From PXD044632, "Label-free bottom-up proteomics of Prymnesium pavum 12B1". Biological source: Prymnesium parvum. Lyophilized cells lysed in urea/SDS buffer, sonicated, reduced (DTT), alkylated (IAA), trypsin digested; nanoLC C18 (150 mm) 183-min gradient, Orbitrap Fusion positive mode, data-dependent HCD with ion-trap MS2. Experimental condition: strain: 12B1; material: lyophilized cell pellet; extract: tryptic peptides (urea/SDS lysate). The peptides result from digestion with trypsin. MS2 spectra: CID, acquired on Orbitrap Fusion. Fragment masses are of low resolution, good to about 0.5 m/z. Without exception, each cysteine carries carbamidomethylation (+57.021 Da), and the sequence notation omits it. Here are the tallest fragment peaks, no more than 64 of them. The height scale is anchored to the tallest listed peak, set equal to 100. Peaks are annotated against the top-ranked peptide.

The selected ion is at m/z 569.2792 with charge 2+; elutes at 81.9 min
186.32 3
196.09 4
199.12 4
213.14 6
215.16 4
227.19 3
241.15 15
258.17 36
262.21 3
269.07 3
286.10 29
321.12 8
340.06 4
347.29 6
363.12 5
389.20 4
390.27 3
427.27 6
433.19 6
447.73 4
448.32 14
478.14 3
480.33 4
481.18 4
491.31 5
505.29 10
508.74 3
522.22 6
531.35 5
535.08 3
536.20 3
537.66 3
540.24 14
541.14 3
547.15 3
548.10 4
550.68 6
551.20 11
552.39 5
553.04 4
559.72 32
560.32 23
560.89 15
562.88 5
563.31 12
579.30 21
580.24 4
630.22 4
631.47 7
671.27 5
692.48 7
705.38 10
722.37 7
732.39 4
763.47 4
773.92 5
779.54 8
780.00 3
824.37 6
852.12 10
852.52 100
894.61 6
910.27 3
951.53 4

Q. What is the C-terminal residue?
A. That is lysine (K).

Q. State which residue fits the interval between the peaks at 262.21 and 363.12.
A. The step is 100.91; threonine (T) has residue mass 101.05 and matches it.

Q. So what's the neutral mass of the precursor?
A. 1136.544 Da, calculated as (m/z − 1.00728) × 2.

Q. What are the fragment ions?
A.
262.21 y2
363.12 y3
491.31 y4
705.38 y6
852.52 y7
951.53 y8
286.10 b2
433.19 b3
548.10 b4
258.17 a2
560.32 precursor-18^2

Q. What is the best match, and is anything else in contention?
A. WVFDVQTDK
Certainty: confident, 99%

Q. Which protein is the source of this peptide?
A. HORMA domain-containing protein (AB1Y20_004611, A0AB34IX71), residues 99 to 107.

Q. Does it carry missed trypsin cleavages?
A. No missed sites.

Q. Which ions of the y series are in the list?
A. y2, y3, y4, y6, y7 and y8.